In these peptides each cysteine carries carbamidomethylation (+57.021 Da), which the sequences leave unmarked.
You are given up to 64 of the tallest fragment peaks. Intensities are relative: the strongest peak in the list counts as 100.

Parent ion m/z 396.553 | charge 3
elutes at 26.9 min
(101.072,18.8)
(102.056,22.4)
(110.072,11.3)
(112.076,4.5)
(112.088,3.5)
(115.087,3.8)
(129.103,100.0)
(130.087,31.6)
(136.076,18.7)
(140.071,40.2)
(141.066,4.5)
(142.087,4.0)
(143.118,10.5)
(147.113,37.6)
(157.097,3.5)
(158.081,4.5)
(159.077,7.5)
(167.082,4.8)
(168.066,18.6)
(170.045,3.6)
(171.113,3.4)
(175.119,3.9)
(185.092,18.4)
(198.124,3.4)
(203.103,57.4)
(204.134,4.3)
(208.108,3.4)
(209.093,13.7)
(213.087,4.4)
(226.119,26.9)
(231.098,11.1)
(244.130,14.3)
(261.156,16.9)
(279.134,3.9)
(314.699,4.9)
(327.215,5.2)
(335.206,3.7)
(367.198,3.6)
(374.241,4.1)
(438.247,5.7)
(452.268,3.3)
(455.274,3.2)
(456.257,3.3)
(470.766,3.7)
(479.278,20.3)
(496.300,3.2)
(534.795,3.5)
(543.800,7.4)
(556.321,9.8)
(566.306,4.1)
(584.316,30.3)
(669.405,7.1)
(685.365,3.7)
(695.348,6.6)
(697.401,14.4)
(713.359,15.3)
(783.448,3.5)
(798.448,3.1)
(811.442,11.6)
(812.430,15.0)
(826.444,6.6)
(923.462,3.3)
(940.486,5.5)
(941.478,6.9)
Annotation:
* 101.072 = imm. Q
* 102.056 = imm. E
* 112.088 = imm. R-NH3
* 129.103 = y1-H2O
* 130.087 = y1-NH3
* 147.113 = y1
* 203.103 = a2
* 213.087 = b2-H2O
* 231.098 = b2
* 244.130 = y2-NH3
* 261.156 = y2
* 327.215 = internal GLR
* 374.241 = y3
* 455.274 = internal GLRQ
* 456.257 = internal EGLR
* 470.766 = y8-NH3^2+
* 479.278 = y8^2+
* 534.795 = y9-H2O^2+
* 543.800 = y9^2+
* 685.365 = b6
Shortlist: {"TEGLRQELNK": 0.99}
PTMs: none; Chemical formula: C49H86N16O18; Calculated mass: 1186.6306 Da; Explained intensity: 49%; Bonds covered: 6 of 9; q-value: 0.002; Protein: Apolipoprotein A-I (APOA1, A0A9L0RR06); Location: 102-111; Precursor neutral mass: 1186.637 Da; Order taken from the database: G3-Q6

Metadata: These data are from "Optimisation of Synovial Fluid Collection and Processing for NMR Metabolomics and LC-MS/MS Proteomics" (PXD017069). The sample is from Equus caballus. Proteins were cut into peptides with trypsin. The mass spectrometer was Q Exactive.